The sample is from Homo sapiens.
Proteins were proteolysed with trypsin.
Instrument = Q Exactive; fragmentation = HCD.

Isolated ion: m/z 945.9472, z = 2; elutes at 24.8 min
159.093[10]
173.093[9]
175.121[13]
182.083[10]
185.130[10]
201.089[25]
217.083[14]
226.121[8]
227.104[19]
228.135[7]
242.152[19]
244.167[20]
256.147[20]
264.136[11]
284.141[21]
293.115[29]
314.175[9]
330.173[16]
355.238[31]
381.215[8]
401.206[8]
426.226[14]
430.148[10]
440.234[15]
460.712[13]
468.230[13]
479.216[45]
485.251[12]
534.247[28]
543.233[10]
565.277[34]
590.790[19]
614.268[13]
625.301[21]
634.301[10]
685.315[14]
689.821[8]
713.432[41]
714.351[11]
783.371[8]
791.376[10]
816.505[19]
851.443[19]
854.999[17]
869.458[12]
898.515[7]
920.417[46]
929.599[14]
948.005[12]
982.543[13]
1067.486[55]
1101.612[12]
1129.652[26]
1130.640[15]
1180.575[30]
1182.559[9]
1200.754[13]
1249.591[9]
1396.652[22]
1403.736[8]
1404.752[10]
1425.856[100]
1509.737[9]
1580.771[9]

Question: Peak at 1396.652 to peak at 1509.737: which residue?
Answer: The match is leucine or isoleucine (L/I): gap 113.085, residue mass 113.084.

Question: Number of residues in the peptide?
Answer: 16 residues in total.

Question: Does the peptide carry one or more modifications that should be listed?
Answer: No, there is none to report.

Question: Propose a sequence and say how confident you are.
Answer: HIQDAPEEFISELAEY
How sure: 99%

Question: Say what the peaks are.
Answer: {"y1": 182.083, "y2-H2O": 293.115, "internal ELA": 314.175, "internal SELA": 401.206, "b8^2+": 460.712, "b9^2+": 534.247, "b5": 565.277, "b10^2+": 590.790, "b11-H2O^2+": 625.301, "b11^2+": 634.301, "b12-H2O^2+": 689.821, "b7": 791.376, "b8": 920.417, "b9": 1067.486, "b10": 1180.575, "b11-H2O": 1249.591, "b12": 1396.652, "b13": 1509.737, "b14": 1580.771}

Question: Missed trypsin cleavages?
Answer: None were missed.

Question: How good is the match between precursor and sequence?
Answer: Calculation gives m/z 945.9414, hence an error of +6.1 ppm.